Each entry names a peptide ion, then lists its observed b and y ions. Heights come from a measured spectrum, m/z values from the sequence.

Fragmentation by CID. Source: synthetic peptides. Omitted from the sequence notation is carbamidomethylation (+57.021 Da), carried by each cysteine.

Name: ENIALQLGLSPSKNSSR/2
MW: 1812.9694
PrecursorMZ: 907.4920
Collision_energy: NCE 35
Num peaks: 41
262.151 4 y2
349.183 20 y3
357.177 46 b3
428.214 50 b4
431.723 9 y8++
463.226 53 y4
488.265 4 y9++
516.775 13 y10++
541.298 59 b5
573.317 17 y11++
591.321 37 y5
637.347 47 y12++
669.357 85 b6
676.383 18 b13++
678.353 42 y6
693.889 109 y13++
729.407 153 y14++
733.404 26 b14++
775.406 692 y7
782.441 98 b7
785.949 128 y15++
820.436 35 b16++
839.462 75 b8
842.971 157 y16++
862.438 678 y8
952.546 83 b9
975.522 198 y9
1032.543 999 y10
1039.578 72 b10
1136.631 9 b11
1145.627 536 y11
1223.663 18 b12
1273.686 363 y12
1351.758 17 b13
1386.770 134 y13
1457.807 56 y14
1465.801 20 b14
1552.833 19 b15
1570.891 10 y15
1639.865 36 b16
1684.934 7 y16

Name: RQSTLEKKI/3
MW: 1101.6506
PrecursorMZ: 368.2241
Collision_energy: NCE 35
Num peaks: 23
132.102 117 y1
143.087 46 b2++
194.650 146 y3++
237.127 51 b4++
259.171 70 y4++
260.197 211 y2
285.167 335 b2
293.669 10 b5++
315.713 351 y5++
358.190 61 b6++
372.199 60 b3
388.292 266 y3
409.753 40 y7++
422.238 31 b7++
473.247 996 b4
486.285 999 b8++
517.334 746 y4
586.331 257 b5
630.419 334 y5
715.373 315 b6
731.466 26 y6
818.498 4 y7
843.468 187 b7

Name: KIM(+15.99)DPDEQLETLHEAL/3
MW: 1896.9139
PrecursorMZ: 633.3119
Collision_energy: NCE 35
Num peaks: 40
195.114 1 b3++
203.139 3 y2
235.124 5 y4++
242.186 12 b2
301.154 2 b5++
332.182 5 y3
342.190 8 y6++
389.222 34 b3
406.711 12 y7++
423.189 11 b7++
463.253 24 y8++
469.241 36 y4
487.218 36 b8++
504.249 22 b4
527.282 32 y9++
543.760 138 b9++
582.325 33 y5
591.804 29 y10++
601.301 53 b5
608.282 72 b10++
658.806 29 b11++
683.372 41 y6
697.844 10 y12++
715.348 37 b12++
716.328 12 b6
755.357 18 y13++
783.877 32 b13++
812.415 65 y7
828.875 15 y14++
845.371 12 b7
848.398 153 b14++
883.917 999 b15++
925.499 17 y8
973.430 25 b8
1053.557 10 y9
1086.514 6 b9
1182.600 1 y10
1215.556 1 b10
1297.627 1 y11
1316.604 1 b11

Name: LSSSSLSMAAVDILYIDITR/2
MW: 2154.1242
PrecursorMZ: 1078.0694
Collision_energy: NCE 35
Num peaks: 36
375.187 24 b4
389.251 82 y3
462.219 19 b5
504.278 289 y4
575.304 45 b6
617.362 269 y5
646.366 98 y11++
662.336 66 b7
747.405 79 y13++
780.425 799 y6
793.376 102 b8
847.463 107 y15++
864.413 112 b9
893.509 679 y7
934.495 170 y17++
935.450 176 b10
978.011 134 y18++
1006.593 372 y8
1021.527 136 y19++
1034.519 805 b11
1121.620 999 y9
1149.546 108 b12
1220.688 647 y10
1262.630 137 b13
1291.726 810 y11
1362.763 422 y12
1375.714 200 b14
1493.803 238 y13
1538.777 82 b15
1580.835 218 y14
1651.861 108 b16
1693.919 45 y15
1766.888 80 b17
1780.951 36 y16
1867.983 12 y17
1981.020 76 b19

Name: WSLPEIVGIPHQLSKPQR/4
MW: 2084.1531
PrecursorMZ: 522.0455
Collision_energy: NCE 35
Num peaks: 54
175.119 5 y1
176.780 1 y4+++
205.791 1 y5+++
243.485 7 y6+++
264.666 2 y4++
274.119 26 b2
286.171 2 y7+++
303.178 3 y2
308.182 18 y5++
331.858 6 y8+++
364.209 76 y9+++
364.724 76 y6++
387.203 14 b3
400.230 13 y3
401.903 30 y10+++
420.911 67 y11+++
428.754 7 y7++
453.933 184 y12+++
484.255 20 b4
491.628 63 y13+++
497.283 21 y8++
528.325 8 y4
534.642 5 y14+++
545.809 426 y9++
562.651 8 b15+++
566.993 999 y15+++
595.002 9 b16+++
602.352 37 y10++
613.298 24 b5
615.338 8 b11++
615.357 8 y5
630.862 379 y11++
637.688 16 b17+++
679.367 3 b12++
680.396 116 y12++
726.382 58 b6
728.441 13 y6
736.938 82 y13++
779.425 2 b14++
801.460 9 y14++
825.451 6 b7
843.472 3 b15++
849.986 13 y15++
856.500 5 y7
882.472 46 b8
906.528 1 y16++
950.044 1 y17++
993.559 1 y8
995.556 4 b9
1090.612 1 y9
1092.609 1 b10
1203.696 1 y10
1229.668 1 b11
1359.786 1 y12

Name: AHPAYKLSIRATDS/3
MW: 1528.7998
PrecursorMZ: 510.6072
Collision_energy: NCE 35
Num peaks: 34
153.582 1 b3++
189.100 1 b4++
209.103 95 b2
221.077 1 y2
275.135 1 y5++
306.156 7 b3
322.124 1 y3
334.679 1 b6++
375.193 1 y7++
377.193 27 b4
391.221 5 b7++
393.162 3 y4
431.735 8 y8++
434.737 2 b8++
491.279 5 b9++
495.783 4 y9++
540.257 4 b5
549.263 8 y5
569.330 2 b10++
577.314 7 y10++
604.849 1 b11++
612.833 5 y11++
655.372 4 b12++
661.359 999 y12++
668.352 7 b6
712.886 8 b13++
749.379 22 y7
781.436 1 b7
862.463 12 y8
868.468 1 b8
981.552 1 b9
990.558 2 y9
1153.621 1 y10
1224.658 1 y11

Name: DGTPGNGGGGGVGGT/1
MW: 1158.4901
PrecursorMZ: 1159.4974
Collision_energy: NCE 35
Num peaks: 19
390.198 1 y5
447.220 1 y6
504.241 6 y7
542.221 2 b6
561.263 15 y8
599.242 2 b7
618.284 49 y9
656.263 5 b8
713.285 9 b9
732.327 22 y10
770.306 12 b10
789.349 19 y11
827.328 11 b11
886.401 999 y12
926.396 144 b12
983.418 45 b13
987.449 83 y13
1040.439 62 b14
1044.470 27 y14

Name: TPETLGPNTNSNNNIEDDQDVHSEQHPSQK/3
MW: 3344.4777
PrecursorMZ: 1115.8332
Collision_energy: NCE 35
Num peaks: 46
328.150 77 b3
362.690 11 y6++
427.212 10 y7++
429.198 89 b4
459.256 305 y4
470.728 48 y8++
539.257 169 y9++
542.282 149 b5
588.791 235 y10++
596.315 72 y5
599.304 142 b6
646.305 56 y11++
696.356 11 b7
710.334 211 y12++
724.374 94 y6
767.848 407 y13++
810.399 62 b8
825.361 98 y14++
853.416 107 y7
889.882 247 y15++
911.447 45 b9
940.448 386 y8
946.424 130 y16++
1003.446 107 y17++
1025.490 98 b10
1077.507 317 y9
1161.005 284 y20++
1176.576 185 y10
1203.526 43 b22++
1226.565 31 b12
1291.603 57 y11
1311.563 117 b24++
1325.572 52 y23++
1340.608 33 b13
1375.592 999 b25++
1419.661 131 y12
1454.651 30 b14
1534.688 171 y13
1536.164 94 b28++
1567.735 55 b15
1649.715 46 y14
1696.777 85 b16
1778.758 51 y15
1811.804 96 b17
1891.842 19 y16
1926.831 126 b18

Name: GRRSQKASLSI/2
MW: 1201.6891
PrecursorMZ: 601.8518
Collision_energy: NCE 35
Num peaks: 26
214.130 81 b2
219.134 89 y2
293.164 14 b5++
309.695 26 y6++
332.218 33 y3
357.212 256 b6++
370.231 139 b3
392.730 59 b7++
417.240 41 y8++
436.246 135 b8++
457.263 142 b4
490.287 61 y5
492.789 623 b9++
495.291 44 y9++
536.305 999 b10++
573.341 86 y10++
585.322 476 b5
618.382 172 y6
713.417 40 b6
746.441 61 y7
784.454 72 b7
833.473 160 y8
871.486 44 b8
984.570 12 b9
989.574 105 y9
1071.602 17 b10

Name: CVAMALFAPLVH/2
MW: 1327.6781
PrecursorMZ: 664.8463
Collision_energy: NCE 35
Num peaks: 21
255.145 27 y2
260.106 84 b2
331.143 266 b3
368.229 11 y3
434.258 63 y8++
462.184 69 b4
465.282 999 y4
533.221 301 b5
535.297 22 y10++
536.319 690 y5
646.305 610 b6
683.388 598 y6
793.374 280 b7
796.472 410 y7
864.411 645 b8
867.509 353 y8
961.463 18 b9
998.549 139 y9
1069.586 286 y10
1074.547 10 b10
1173.616 112 b11

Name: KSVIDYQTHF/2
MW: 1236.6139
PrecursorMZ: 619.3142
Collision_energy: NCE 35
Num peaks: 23
216.134 50 b2
272.160 5 b5++
303.145 226 y2
315.203 50 b3
348.161 2 y5++
404.193 148 y3
405.674 4 y6++
428.287 152 b4
462.217 9 y7++
468.245 11 b8++
532.251 80 y4
536.775 999 b9++
543.314 437 b5
555.267 7 y9++
695.315 634 y5
706.377 81 b6
810.342 542 y6
834.436 148 b7
923.426 463 y7
935.483 392 b8
1022.494 289 y8
1072.542 35 b9
1109.526 714 y9

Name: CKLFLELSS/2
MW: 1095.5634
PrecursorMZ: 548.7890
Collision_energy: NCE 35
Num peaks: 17
193.082 108 y2
275.146 1 b4++
289.133 29 b2
306.166 53 y3
396.210 12 b6++
402.217 37 b3
435.209 92 y4
452.752 354 b7++
468.774 13 y8++
496.268 999 b8++
662.369 163 b5
695.361 29 y6
791.412 195 b6
808.445 34 y7
904.496 424 b7
936.540 1 y8
991.528 33 b8

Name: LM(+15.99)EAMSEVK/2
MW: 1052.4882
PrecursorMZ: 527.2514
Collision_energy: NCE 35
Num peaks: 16
246.181 80 y2
261.127 114 b2
375.224 21 y3
390.169 86 b3
397.192 7 y7++
461.206 59 b4
462.256 102 y4
470.709 189 y8++
592.247 34 b5
593.296 124 y5
664.333 209 y6
679.279 11 b6
793.376 999 y7
808.322 60 b7
907.390 36 b8
940.411 61 y8

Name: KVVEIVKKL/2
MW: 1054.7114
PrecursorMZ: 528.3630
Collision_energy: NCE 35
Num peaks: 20
228.171 75 b2
244.184 9 y4++
260.197 237 y2
285.186 10 b5++
327.239 48 b3
365.247 10 y6++
388.292 111 y3
414.781 88 y7++
456.282 100 b4
462.816 999 b8++
464.315 136 y8++
487.360 125 y4
569.366 126 b5
600.444 97 y5
668.434 301 b6
729.487 133 y6
796.529 468 b7
828.555 413 y7
924.624 16 b8
927.624 232 y8